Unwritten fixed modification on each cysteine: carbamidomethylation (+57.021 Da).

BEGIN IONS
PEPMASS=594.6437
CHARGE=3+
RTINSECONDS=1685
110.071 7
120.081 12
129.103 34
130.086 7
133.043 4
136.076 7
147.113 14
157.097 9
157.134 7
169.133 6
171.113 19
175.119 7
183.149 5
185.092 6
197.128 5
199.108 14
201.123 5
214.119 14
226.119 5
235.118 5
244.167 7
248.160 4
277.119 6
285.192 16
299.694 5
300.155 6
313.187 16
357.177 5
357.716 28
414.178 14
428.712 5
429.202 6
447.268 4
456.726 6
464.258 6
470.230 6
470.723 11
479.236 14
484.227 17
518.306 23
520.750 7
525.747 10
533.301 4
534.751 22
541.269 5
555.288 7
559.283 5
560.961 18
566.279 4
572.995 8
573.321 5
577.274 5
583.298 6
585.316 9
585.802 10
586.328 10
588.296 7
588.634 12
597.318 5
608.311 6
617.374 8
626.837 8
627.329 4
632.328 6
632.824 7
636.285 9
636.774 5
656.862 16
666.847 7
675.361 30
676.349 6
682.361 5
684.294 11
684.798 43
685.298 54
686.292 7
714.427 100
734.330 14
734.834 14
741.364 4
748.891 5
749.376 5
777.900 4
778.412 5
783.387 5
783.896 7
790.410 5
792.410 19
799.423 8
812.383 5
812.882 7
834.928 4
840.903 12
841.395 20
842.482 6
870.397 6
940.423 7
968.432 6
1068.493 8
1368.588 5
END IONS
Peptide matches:
#1 TPSFPHCLQPVASRGK, 99%
PTMs: only the fixed ones; Chemical formula: C78H124N24O22S; Mass error: +2.8 ppm; Intensity explained: 42%; Backbone bonds with an ion: 12 of 15; Neutral mass: 1780.909 Da
Assignments: H immonium (110.071), F immonium (120.081), y1-H2O (129.103), y1-NH3 (130.086), C(cam) immonium (133.043), y1 (147.113), a2 (171.113), b2 (199.108), y7++ (357.716), b7++ (414.178), y4 (447.268), b8++ (470.723), y5 (518.306), b9-H2O++ (525.747), b9++ (534.751), y15+++ (560.961), precursor-H2O+++ (588.634), y6 (617.374), y11++ (626.837), y12-NH3++ (666.847), y12++ (675.361), y7 (714.427), y13++ (748.891), y14-NH3++ (783.896), y14++ (792.410), y8 (842.482), b9 (1068.493)

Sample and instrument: Sample conditions: run type: standard. Tandem mass spectra were obtained by HCD. These are synthetic peptides, not a digest.